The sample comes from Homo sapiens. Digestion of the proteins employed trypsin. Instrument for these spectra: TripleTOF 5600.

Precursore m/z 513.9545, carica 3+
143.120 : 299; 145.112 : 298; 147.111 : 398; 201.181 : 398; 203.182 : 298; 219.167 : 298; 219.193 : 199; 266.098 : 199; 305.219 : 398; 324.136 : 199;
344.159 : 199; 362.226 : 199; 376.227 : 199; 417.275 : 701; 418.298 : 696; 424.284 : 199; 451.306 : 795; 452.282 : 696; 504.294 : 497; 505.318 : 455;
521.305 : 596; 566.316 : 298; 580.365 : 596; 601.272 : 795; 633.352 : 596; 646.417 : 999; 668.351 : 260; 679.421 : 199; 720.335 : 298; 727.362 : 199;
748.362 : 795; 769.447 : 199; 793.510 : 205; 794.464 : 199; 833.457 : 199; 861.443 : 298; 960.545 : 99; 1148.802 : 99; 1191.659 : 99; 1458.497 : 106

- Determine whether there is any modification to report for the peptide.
  Yes, it has an iTRAQ 8-plex tag on the N-terminus, methylthio (MMTS) blocking on C2 and an iTRAQ 8-plex tag on K7.

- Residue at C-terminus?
  Lysine [K].

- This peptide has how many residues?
  It contains 7 residues.

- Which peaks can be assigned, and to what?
  580.365 (y2 +EK[iTRAQ8plex]), 679.421 (y3 +V), 452.282 (b1 +[iTRAQ8plex]-F), 601.272 (b2 +C[Methylthio]), 861.443 (b4 +FL), 424.284 (a1)

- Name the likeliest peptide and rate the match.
  [iTRAQ8plex]-FC[Methylthio]FLVEK[iTRAQ8plex]
Assignment confidence: 95%

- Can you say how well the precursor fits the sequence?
  The calculated m/z is 513.9556, so the error is -2.2 ppm.

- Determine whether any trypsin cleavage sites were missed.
  Count: 0.

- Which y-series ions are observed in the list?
  y2 and y3.

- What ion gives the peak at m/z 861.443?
  The ion observed at m/z 861.443 is b4. It represents the first 4 residues (FCFL), charge 1+.